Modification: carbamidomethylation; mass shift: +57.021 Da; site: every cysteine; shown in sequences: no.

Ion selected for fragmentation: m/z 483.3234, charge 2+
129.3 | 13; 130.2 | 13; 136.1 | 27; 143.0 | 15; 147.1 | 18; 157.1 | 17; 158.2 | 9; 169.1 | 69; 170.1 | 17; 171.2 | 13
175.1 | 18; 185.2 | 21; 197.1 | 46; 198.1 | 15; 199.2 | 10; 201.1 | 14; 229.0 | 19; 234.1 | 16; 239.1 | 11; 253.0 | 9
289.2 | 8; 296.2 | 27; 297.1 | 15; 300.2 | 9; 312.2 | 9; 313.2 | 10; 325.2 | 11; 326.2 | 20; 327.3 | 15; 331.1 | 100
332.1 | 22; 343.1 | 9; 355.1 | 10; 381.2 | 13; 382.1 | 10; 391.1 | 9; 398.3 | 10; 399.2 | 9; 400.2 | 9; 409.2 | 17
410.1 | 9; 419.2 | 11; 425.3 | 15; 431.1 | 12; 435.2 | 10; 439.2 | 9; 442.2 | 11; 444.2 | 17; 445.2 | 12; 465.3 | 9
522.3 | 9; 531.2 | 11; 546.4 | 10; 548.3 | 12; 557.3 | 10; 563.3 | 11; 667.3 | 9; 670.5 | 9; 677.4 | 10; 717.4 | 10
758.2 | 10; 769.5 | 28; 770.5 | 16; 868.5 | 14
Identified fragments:
y(1)	147.1
y(2)	234.1
y(3)	331.1
y(4)	444.2
y(5)	557.3
y(6)	670.5
y(7)	769.5
y(8)	868.5
b(2)	197.1
b(3)	296.2
b(4)	409.2
b(5)	522.3
y(3)-H2O	313.2
a(2)	169.1
y(7) isotope	770.5
Peptide matches:
#1 PVVILLPSK, 0.99
PTMs: none
Monoisotopic mass: 964.6321 Da
Intensity explained: 40%
Bonds covered: 8 of 8
Species: Trichodesmium erythraeum
Observed mass: 964.632 Da

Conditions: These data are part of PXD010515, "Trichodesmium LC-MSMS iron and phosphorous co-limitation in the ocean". Taxon: Trichodesmium erythraeum IMS101. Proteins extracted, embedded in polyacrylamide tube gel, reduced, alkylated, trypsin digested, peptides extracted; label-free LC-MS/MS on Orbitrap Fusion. Sample details: strain: IMS101. The proteins had been digested by trypsin. The instrument in this experiment was Orbitrap Fusion. Fragment masses are of low resolution, good to about 0.5 m/z.